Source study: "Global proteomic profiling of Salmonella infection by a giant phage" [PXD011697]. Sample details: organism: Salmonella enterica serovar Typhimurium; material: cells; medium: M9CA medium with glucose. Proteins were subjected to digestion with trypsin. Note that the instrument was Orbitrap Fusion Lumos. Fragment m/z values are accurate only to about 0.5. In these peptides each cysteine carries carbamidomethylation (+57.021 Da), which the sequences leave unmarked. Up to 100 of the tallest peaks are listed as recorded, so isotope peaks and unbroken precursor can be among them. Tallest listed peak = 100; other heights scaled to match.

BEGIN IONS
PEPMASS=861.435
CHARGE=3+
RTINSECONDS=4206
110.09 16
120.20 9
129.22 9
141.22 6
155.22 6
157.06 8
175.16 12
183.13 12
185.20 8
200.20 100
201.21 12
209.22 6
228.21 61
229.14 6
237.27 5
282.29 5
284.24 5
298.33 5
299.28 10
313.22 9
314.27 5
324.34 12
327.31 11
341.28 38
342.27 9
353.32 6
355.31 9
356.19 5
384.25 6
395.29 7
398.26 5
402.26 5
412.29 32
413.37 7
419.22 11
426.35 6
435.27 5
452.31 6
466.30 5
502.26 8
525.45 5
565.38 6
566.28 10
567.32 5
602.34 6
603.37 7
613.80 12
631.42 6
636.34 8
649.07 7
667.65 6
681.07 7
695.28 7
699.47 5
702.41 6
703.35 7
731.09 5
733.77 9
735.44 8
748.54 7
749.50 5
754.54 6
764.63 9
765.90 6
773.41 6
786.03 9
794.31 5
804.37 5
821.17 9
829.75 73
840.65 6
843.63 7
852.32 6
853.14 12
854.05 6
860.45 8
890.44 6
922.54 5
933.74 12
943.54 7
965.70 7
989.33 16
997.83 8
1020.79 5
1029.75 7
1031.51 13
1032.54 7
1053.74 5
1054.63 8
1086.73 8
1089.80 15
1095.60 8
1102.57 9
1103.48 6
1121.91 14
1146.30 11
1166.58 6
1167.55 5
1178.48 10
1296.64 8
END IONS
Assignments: 110.09 = Imm-H, 120.20 = Imm-F, 175.16 = y1, 200.20 = a2, 228.21 = b2, 313.22 = a3, 327.31 = b6++, 341.28 = b3, 395.29 = b4-NH3, 402.26 = y3-NH3, 412.29 = b4, 413.37 = b4 M+1, 419.22 = y3, 525.45 = b5, 566.28 = y4, 567.32 = y4 M+1, 636.34 = b6-NH3, 695.28 = y5, 786.03 = y22+++, 821.17 = b16-H2O++, 829.75 = b16++, 965.70 = y18++, 1029.75 = y19++, 1095.60 = y10, 1166.58 = y11, 1167.55 = y11 M+1, 1178.48 = y22++
Potential peptides:
  NILAIQSHVVFGHAGNSAAEFPM(ox)R (prob. 99%)
Monoisotopic mass: 2581.2860 Da; Matched intensity: 47%; Cleavages seen: 12 of 23; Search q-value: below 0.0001; Order not shown by the fragments: N1-I2, S7-H13, G15-N16, S17-A19, P22-M23